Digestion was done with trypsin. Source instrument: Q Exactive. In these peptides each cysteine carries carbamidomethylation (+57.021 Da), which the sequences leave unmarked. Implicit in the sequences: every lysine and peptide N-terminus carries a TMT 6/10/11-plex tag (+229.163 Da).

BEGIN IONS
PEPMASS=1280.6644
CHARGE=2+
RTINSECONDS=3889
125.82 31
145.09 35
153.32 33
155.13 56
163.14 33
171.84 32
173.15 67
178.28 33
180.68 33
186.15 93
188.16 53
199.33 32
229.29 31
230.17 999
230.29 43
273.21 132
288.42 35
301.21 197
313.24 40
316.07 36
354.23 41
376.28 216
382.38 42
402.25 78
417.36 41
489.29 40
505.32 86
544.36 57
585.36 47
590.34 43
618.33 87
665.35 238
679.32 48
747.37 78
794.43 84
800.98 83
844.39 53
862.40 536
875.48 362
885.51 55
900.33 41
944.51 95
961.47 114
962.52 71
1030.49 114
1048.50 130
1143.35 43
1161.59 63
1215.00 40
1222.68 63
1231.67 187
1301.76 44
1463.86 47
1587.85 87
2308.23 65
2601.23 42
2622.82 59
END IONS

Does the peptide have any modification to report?
Yes. To report: phosphorylation on S11.

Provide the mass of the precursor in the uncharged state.
Take the m/z, subtract 1.00728, multiply what remains by 2, and you get 2559.314 Da.

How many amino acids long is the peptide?
16 residues.

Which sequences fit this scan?
ATSEEDVSIKS[+79.9663]PICEK
Confidence: 0.99
Competing matches: none in contention

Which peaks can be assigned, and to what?
intact tag 230.17
a1 273.21
b1 301.21
y1 376.28
b2 402.25
b3 489.29
y2 505.32
a4 590.34
b4 618.33
y3 665.35
b5 747.37
b11-H3PO4(2+) 794.43
y10-H3PO4(2+) 800.98
b6-H2O 844.39
b6 862.40
y5 875.48
y6-H3PO4 944.51
b7 961.47
b8-H2O 1030.49
b8 1048.50
b9 1161.59
precursor-H3PO4(2+) 1231.67
y7-H3PO4 1301.76
b11-H3PO4 1587.85

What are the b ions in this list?
b1, b2, b3, b4, b5, b6, b7, b8 and b9.

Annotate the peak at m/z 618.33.
The annotation at m/z 618.33 is b4, which stands for the first 4 residues (ATSE), charge 1+.

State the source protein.
Telomere-associated protein RIF1 (RIF1, Q5UIP0), residues 1606 to 1621.

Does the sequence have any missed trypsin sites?
Missed sites: 1, after K10.